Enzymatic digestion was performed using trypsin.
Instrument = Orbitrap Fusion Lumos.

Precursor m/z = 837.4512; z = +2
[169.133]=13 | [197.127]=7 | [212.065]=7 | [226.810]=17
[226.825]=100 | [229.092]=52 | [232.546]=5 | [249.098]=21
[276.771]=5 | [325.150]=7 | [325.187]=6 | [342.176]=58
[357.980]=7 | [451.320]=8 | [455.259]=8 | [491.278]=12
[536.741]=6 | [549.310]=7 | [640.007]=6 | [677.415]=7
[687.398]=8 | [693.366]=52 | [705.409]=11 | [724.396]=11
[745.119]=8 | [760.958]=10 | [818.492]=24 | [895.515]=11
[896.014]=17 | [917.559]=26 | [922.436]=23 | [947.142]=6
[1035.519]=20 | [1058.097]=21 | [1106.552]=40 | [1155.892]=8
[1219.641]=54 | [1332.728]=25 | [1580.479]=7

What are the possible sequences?
NNLILALNDGSFNLR, 99%

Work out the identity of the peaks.
y4 549.31
y6 693.37
y8 922.44
y9 1035.52
y10 1106.55
y11 1219.64
y12 1332.73
b2 229.09
b3 342.18
b4 455.26
b2-NH3 212.07
b3-NH3 325.15

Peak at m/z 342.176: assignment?
mz=342.176; ion=b3; description=the first 3 residues (NNL), charge 1+